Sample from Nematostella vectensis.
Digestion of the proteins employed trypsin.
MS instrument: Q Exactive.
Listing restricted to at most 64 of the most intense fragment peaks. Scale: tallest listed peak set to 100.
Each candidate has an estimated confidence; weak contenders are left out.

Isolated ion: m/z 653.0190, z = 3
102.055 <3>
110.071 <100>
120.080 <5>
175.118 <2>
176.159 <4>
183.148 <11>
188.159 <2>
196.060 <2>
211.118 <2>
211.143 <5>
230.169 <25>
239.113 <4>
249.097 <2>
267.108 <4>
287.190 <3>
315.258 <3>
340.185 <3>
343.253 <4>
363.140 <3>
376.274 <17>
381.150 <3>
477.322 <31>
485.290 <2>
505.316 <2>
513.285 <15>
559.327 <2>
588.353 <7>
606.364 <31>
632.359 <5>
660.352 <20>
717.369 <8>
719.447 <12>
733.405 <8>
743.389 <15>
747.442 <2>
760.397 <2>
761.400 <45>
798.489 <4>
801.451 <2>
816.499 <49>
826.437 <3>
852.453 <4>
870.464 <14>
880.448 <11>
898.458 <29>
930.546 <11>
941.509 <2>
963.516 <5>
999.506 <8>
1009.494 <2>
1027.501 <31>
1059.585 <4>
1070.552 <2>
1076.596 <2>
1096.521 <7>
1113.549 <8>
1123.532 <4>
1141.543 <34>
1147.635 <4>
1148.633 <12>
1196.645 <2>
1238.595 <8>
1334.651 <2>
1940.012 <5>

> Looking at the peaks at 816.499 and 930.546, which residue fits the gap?
The spacing comes out at 114.047. That corresponds to asparagine (N), residue mass 114.043.

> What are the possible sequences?
[TMT6plex]-GPEFTHENPLETK[TMT6plex] (confidence 99%)

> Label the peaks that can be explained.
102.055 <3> immonium E
110.071 <100> immonium H
120.080 <5> immonium F
175.118 <2> ?
176.159 <4> ?
183.148 <11> int. PL-CO
188.159 <2> ?
196.060 <2> ?
211.118 <2> int. TH-CO
211.143 <5> int. PL
230.169 <25> tag ion
239.113 <4> int. TH
249.097 <2> int. HE-H2O
267.108 <4> int. HE
287.190 <3> b1+
315.258 <3> ?
340.185 <3> int. PLE
343.253 <4> ?
363.140 <3> int. HEN-H2O
376.274 <17> y1+
381.150 <3> int. HEN
477.322 <31> y2+
485.290 <2> a3+
505.316 <2> ?
513.285 <15> b3+
559.327 <2> ?
588.353 <7> y3-H2O+
606.364 <31> y3+
632.359 <5> a4+
660.352 <20> b4+
717.369 <8> ?
719.447 <12> y4+
733.405 <8> a5+
743.389 <15> b5-H2O+
747.442 <2> ?
760.397 <2> ?
761.400 <45> b5+
798.489 <4> y5-H2O+
801.451 <2> ?
816.499 <49> y5+
826.437 <3> ?
852.453 <4> ?
870.464 <14> a6+
880.448 <11> b6-H2O+
898.458 <29> b6+
930.546 <11> y6+
941.509 <2> ?
963.516 <5> ?
999.506 <8> a7+
1009.494 <2> b7-H2O+
1027.501 <31> b7+
1059.585 <4> y7+
1070.552 <2> ?
1076.596 <2> ?
1096.521 <7> ?
1113.549 <8> a8+
1123.532 <4> b8-H2O+
1141.543 <34> b8+
1147.635 <4> ?
1148.633 <12> ?
1196.645 <2> y8+
1238.595 <8> b9+
1334.651 <2> b10-NH3+
1940.012 <5> ?

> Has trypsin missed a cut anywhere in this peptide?
Zero missed sites.

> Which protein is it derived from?
Sodium/potassium-transporting ATPase subunit alpha (NEMVEDRAFT_v1g245490, A7SII2), residues 263 to 275.

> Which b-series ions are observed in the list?
b1, b3, b4, b5, b6, b7, b8 and b9.

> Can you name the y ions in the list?
y1, y2, y3, y4, y5, y6, y7 and y8.